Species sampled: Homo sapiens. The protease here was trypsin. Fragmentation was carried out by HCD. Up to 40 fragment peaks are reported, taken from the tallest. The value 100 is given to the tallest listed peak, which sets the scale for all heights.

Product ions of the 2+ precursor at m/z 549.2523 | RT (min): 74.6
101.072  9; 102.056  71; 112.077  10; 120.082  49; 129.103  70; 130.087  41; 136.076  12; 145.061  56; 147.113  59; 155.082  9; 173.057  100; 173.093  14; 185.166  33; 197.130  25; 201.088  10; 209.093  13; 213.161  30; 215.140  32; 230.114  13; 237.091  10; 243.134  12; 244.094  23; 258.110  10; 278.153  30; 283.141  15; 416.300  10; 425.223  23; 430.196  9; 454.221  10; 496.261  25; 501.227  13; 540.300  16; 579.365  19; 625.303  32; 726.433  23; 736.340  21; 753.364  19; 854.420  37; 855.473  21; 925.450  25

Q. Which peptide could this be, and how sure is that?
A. (+43.01)-EATQEAFMK 0.99

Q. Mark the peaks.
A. immonium Q 101.072 | immonium E 102.056 | immonium F 120.082 | y1-H2O 129.103 | y1-NH3 130.087 | a1 145.061 | y1 147.113 | int(AT-H2O) 155.082 | b1 173.057 | int(AT) 173.093 | int(EA) 201.088 | int(TQ) 230.114 | b2 244.094 | int(QE) 258.110 | y2 278.153 | y3 425.223 | int(ATQE) 430.196 | y8-H2O^2 454.221 | y4 496.261 | y5 625.303 | y6-NH3 736.340 | y6 753.364 | y8 925.450